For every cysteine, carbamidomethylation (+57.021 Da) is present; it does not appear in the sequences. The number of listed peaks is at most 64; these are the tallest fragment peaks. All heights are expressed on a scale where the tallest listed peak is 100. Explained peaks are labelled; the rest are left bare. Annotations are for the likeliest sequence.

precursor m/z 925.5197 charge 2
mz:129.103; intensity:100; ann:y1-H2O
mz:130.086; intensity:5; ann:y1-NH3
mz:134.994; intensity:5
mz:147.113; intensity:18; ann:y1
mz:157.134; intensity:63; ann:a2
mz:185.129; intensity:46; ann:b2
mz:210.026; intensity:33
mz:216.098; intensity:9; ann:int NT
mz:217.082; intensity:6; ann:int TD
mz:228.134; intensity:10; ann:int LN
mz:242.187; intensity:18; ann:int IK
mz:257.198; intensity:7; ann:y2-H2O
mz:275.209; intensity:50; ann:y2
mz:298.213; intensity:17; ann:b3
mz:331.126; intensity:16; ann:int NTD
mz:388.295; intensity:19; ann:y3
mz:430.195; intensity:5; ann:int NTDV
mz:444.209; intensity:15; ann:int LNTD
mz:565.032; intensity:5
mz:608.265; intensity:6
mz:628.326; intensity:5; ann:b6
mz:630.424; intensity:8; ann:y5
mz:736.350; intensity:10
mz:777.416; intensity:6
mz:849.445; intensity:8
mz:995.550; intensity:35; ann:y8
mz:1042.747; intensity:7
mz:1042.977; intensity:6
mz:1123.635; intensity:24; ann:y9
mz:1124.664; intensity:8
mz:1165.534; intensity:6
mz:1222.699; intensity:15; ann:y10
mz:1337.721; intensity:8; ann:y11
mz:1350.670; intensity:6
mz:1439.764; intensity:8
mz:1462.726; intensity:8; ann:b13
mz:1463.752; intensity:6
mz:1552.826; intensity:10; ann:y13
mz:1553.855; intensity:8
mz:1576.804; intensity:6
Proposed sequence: AILNTDVKSYDEIIKK, 0.99
Chemical formula: C83H140N20O27
Calculated monoisotopic mass: 1849.0197 Da
Matched intensity: 79%
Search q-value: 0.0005
Neutral mass: 1849.025 Da
Residues whose order the peaks leave open: A1-I2, N4-T5, S9-D11, E12-I13

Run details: The digesting enzyme was trypsin. MS2 spectra: HCD, acquired on Q Exactive HF.